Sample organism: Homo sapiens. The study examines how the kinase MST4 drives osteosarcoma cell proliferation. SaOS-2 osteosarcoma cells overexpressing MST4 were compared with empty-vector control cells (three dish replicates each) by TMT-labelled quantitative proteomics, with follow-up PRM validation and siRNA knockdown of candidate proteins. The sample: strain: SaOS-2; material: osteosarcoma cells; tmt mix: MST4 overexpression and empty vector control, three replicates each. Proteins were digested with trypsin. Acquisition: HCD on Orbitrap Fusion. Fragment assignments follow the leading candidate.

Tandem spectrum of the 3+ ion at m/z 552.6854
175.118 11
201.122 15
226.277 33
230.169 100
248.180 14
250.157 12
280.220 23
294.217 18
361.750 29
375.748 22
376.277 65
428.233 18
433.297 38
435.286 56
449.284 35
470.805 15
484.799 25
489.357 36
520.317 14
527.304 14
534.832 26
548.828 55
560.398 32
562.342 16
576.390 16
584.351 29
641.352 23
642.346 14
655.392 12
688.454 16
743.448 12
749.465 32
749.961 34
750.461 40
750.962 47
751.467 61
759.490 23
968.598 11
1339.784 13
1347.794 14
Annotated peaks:
376.277 → y1 +K(tmt)
489.357 → y2 +L
560.398 → y3 +A
688.454 → y4 +Q
759.490 → y5 +A
294.217 → b1^2 +(tmt)-K(tmt)
375.748 → b2^2 +Y
449.284 → b3^2 +F
968.598 → b4 +A
484.799 → b4^2
548.828 → b5^2 +Q
584.351 → b6^2 +A
230.169 → cleaved tag
What it could be:
#1 (tmt)-K(tmt)YFAQALK(tmt) [99%]
Modified residues: a TMT 6/10/11-plex tag on the N-terminus, a TMT 6/10/11-plex tag on K1 and a TMT 6/10/11-plex tag on K8
Precursor error: -2.1 ppm
Bond coverage: 7 of 7
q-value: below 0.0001
From protein: ER membrane protein complex subunit 2 (EMC2, Q15006)
Taxon: Homo sapiens